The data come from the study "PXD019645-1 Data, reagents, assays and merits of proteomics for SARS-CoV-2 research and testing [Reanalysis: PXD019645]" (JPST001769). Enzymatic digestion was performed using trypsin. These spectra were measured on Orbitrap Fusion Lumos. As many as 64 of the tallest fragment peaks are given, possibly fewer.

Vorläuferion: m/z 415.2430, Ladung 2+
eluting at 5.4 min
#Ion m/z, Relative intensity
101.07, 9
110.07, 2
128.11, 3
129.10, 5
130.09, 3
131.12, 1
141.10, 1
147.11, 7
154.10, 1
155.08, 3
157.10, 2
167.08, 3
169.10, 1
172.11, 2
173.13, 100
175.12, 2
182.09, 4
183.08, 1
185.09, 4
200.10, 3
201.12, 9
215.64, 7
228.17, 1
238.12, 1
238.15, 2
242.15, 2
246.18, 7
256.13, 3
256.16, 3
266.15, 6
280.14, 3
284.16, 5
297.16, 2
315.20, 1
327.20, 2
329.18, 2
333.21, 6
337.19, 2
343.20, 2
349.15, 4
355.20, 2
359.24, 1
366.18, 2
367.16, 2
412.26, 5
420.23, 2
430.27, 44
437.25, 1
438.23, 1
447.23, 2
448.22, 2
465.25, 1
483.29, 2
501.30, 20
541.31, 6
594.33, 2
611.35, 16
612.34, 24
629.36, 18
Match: SLQAPSVK (confident)
PTMs: none
Explained intensity: 84%
Bonds covered: 6 of 7
Peak identities:
101.07,Imm-Q
129.10,y1-H2O+
130.09,y1-NH3+
141.10,internal AP-CO
147.11,y1+
157.10,internal PS-CO
167.08,internal PS-H2O
169.10,internal AP
172.11,internal QA-CO
173.13,a2+
185.09,internal PS
200.10,internal QA
201.12,b2+
215.64,y4++
228.17,y2-H2O+
242.15,y5-H2O++
246.18,y2+
266.15,internal PSV-H2O
284.16,internal PSV
297.16,internal QAP
315.20,y3-H2O+
329.18,b3+
333.21,y3+
355.20,internal APSV
412.26,y4-H2O+
430.27,y4+
483.29,y5-H2O+
501.30,y5+
611.35,y6-H2O+
612.34,y6-NH3+
629.36,y6+